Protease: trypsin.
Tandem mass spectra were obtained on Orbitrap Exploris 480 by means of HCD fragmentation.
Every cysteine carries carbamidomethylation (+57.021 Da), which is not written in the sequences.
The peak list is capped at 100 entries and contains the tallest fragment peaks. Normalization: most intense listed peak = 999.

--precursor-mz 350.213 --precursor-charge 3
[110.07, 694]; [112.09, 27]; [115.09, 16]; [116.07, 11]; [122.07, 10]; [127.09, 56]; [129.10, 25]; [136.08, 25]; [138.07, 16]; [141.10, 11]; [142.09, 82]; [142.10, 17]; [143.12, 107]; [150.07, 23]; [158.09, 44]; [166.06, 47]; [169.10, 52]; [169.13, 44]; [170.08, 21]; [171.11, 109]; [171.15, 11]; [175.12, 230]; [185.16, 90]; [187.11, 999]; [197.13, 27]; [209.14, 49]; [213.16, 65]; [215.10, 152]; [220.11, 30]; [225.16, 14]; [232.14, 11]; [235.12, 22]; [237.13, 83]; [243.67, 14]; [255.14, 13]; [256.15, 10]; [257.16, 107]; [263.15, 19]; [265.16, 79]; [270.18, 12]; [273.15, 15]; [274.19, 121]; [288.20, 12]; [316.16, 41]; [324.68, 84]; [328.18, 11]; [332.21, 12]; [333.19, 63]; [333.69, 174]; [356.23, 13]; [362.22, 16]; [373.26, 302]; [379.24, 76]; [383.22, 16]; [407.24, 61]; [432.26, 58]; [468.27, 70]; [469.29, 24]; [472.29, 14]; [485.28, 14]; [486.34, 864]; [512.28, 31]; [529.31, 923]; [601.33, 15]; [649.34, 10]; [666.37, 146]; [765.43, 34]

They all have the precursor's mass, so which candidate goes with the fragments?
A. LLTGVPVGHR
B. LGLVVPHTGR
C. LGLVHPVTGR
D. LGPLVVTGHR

Candidate C.

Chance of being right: 99%
Matched peaks:
- imm(H), 110.07
- imm(R-NH3), 112.09
- a2, 143.12
- y1-NH3, 158.09
- internal PV-CO, 169.13
- b2, 171.11
- y1, 175.12
- internal LV-CO, 185.16
- internal PV, 197.13
- internal VH-CO, 209.14
- internal LV, 213.16
- y2, 232.14
- internal HP, 235.12
- internal VH, 237.13
- y5-H2O 2+, 256.15
- y5 2+, 265.16
- internal GLV, 270.18
- y3-NH3, 316.16
- y6-H2O 2+, 324.68
- y3, 333.19
- y6 2+, 333.69
- y7 2+, 383.22
- internal GLVH, 407.24
- y4, 432.26
- y9 2+, 468.27
- y5-NH3, 512.28
- y5, 529.31
- y6-NH3, 649.34
- y6, 666.37
- y7, 765.43